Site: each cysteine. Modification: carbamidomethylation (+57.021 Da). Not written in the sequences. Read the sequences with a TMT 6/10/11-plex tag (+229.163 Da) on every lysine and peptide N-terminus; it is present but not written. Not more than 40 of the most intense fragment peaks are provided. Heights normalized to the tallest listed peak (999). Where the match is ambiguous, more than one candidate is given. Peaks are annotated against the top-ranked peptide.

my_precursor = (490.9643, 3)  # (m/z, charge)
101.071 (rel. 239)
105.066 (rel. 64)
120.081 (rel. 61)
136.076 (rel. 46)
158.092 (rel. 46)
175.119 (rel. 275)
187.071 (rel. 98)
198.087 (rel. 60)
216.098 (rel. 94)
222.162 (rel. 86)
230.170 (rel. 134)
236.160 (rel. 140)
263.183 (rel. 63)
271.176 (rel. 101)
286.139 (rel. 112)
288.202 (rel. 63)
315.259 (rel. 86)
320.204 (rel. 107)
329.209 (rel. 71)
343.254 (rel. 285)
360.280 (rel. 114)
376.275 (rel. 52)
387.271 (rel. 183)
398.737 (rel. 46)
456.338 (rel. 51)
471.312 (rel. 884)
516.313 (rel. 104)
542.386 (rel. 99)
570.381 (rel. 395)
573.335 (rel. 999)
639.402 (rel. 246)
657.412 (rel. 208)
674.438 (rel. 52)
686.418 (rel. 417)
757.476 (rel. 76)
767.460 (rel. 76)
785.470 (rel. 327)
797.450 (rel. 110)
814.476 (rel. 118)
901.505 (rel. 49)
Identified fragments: y1 (175.119); y2 (288.202); y3 (387.271); y4 (516.313); y5 (573.335); y6 (686.418); y7 (814.476); y8 (901.505); b1 (343.254); b2 (471.312); b3 (570.381); b4 (657.412); b5 (785.470); y1-NH3 (158.092); y2-NH3 (271.176); y7-NH3 (797.450); y7-H2O 2+ (398.737); b4-H2O (639.402); b5-H2O (767.460); a1 (315.259); a3 (542.386); a5 (757.476); internal GE (187.071); internal SQ-H2O (198.087); internal SQ (216.098); internal GEV (286.139); imm. Q (101.071); whole tag (230.170)
Peptide: IQVSQIGEVLR
Assignment confidence: 0.99
Other contenders: none in contention
Monoisotopic mass: 1469.8769 Da
Matched intensity: 87%
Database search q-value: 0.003
Protein: Myosin essential light chain (I6LKT3)
Precursor neutral mass: 1469.871 Da
Order not fixed by the main ion series: none

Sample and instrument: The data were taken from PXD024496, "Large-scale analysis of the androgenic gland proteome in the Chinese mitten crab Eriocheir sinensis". Organism of origin: Eriocheir sinensis. Recorded for this sample: material: androgenic gland. Digestion of the proteins employed trypsin. Precursors were fragmented using HCD; instrument: Q Exactive HF.